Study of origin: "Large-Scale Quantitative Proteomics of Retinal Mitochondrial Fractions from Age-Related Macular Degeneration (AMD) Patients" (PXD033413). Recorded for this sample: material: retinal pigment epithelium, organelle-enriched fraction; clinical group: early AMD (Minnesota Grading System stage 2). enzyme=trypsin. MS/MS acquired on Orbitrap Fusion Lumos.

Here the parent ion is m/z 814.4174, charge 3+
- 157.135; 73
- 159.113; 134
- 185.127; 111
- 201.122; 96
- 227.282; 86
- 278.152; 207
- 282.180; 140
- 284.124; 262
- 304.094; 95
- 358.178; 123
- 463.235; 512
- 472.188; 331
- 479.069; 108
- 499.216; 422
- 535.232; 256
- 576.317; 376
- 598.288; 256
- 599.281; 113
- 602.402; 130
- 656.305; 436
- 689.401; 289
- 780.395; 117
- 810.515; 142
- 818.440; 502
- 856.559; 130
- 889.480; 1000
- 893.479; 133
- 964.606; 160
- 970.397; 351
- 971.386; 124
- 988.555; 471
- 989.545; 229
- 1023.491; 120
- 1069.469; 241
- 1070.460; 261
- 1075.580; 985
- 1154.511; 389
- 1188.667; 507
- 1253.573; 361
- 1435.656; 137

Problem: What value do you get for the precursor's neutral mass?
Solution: The m/z less the proton mass (1.00728), all multiplied by 3, is 2440.230 Da.

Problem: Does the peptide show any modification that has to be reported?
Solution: Reportable modification: yes; deamidation on N5.

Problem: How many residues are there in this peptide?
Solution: Length: 24 residues.

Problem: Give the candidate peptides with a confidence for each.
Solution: LAPAN[Deamidated]GMPTGENVISVAELINAMK
How sure: 95%
Competing matches: none found

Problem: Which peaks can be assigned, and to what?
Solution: y2 at 278.15, y4 at 463.24, y5 at 576.32, y6 at 689.40, y7 at 818.44, y8 at 889.48, y9 at 988.56, y10 at 1075.58, y11 at 1188.67, y17++ at 893.48, b2 at 185.13, b3 at 282.18, b7 at 656.31, b12 at 1154.51, b13 at 1253.57, a2 at 157.14, internal IS at 201.12, internal PAN[Deamidated] at 284.12, internal N[Deamidated]GM at 304.09, internal PAN[Deamidated]GM at 472.19, internal PTGEN at 499.22